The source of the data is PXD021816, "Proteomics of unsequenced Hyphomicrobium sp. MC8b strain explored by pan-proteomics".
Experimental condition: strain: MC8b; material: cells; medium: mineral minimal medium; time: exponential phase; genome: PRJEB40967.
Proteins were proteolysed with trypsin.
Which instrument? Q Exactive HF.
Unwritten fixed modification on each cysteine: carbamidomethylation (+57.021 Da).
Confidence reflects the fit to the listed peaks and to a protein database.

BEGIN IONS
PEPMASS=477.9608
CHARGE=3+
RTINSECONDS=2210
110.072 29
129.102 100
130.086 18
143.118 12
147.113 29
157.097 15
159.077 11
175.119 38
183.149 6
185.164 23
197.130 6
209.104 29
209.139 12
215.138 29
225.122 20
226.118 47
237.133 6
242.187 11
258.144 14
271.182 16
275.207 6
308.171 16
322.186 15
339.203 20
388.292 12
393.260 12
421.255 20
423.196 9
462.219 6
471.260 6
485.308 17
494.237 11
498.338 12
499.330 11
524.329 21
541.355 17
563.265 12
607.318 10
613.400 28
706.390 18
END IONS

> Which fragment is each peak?
y1 147.113
y2 275.207
y3 388.292
y5 613.400
b4 421.255
b7 706.390
y1-H2O 129.102
y1-NH3 130.086
y4-H2O 498.338
a2 185.164
a4 393.260
internal-AHV 308.171
internal-LAH 322.186
internal-IPQ 339.203
internal-HVAD 423.196
imm(H) 110.072

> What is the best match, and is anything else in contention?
{"VLAHVADIPQLKK": 0.99}